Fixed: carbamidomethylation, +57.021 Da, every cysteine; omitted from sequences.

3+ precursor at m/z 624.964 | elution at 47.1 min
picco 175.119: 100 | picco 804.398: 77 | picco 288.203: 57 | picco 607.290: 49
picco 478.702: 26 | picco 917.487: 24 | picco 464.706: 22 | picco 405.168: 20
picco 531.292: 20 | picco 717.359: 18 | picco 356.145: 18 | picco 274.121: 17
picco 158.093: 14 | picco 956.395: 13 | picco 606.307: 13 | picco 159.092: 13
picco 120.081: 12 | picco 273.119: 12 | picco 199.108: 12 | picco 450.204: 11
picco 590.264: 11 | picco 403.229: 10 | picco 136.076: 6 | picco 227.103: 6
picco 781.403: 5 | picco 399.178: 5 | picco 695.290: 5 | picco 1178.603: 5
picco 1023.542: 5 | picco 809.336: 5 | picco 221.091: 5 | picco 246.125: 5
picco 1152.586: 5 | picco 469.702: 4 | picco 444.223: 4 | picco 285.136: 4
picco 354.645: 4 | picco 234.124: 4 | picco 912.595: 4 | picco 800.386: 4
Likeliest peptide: TGN[Deamidated]HFHNFISWQDLR
Reliability: 0.95
Modifications: deamidation on N3; Matched intensity: 67%; Backbone bonds with an ion: 10 of 14; Protein match: Glycerol kinase 5 (GK5, Q6ZS86); Position in protein: 108-122; Protein's organism: Homo sapiens; Measured neutral mass: 1871.870 Da; Stretches of unproven order: T1-N3, H4-H6
Matched peaks: 120.081 [F immonium], 158.093 [y1-NH3], 159.092 [W immonium], 175.119 [y1], 285.136 [internal HF], 288.203 [y2], 399.178 [internal FHN], 403.229 [y3], 405.168 [b7++], 469.702 [b8-H2O++], 478.702 [b8++], 531.292 [y4], 695.290 [b6], 717.359 [y5], 800.386 [y12++], 804.398 [y6], 809.336 [b7], 917.487 [y7], 956.395 [b8], 1178.603 [y9]

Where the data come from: In terms of species, the sample is from Homo sapiens. The proteins underwent trypsin digestion. MS2 fragmentation method: HCD.